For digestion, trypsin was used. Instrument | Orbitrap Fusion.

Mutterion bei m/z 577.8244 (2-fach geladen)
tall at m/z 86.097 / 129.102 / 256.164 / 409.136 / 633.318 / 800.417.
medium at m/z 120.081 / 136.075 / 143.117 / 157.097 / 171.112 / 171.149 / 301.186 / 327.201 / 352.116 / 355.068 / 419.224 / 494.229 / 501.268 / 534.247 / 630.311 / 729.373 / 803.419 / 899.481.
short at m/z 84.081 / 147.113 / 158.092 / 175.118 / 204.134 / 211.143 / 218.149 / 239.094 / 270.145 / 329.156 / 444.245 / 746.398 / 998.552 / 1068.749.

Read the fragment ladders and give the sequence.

Neutral mass 1153.634 Da (precursor m/z 577.8244, 2+).

y ladder, read from the C-terminal end, beginning with water plus a proton (19.018):
y1 147.113: +128.095 = K
y2 218.149: +71.036 = A
y4 444.245: +226.096 = a gap consistent with E + P
y5 501.268: +57.023 = G
y6 630.311: +129.043 = E
y7 729.373: +99.062 = V
y8 800.417: +71.044 = A
y9 899.481: +99.064 = V
y10 998.552: +99.071 = V
Step from the last y ion to MH+: 156.09 = a gap consistent with R, or G + V

b ladder from the N-terminus, baseline proton = 1.007:
b? 157.097: +156.090 = a gap consistent with R, or G + V
b? 256.164: +99.067 = V

These singly charged ions give only part of the sequence: [156.090 Da]VVAVEG[226.096 Da]AK.

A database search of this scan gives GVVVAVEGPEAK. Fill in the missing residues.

156.090: GV, 156.090 by calculation
226.096: PE, 226.095 by calculation
Total: 1153.634 Da calculated, 1153.634 Da from the precursor.

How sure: 99%
Fragment matches:
m/z 84.081: K-NH3 immonium
m/z 129.102: a2+
m/z 147.113: y1+
m/z 157.097: b2+
m/z 218.149: y2+
m/z 256.164: b3+
m/z 444.245: y4+
m/z 501.268: y5+
m/z 630.311: y6+
m/z 729.373: y7+
m/z 800.417: y8+
m/z 899.481: y9+
m/z 998.552: y10+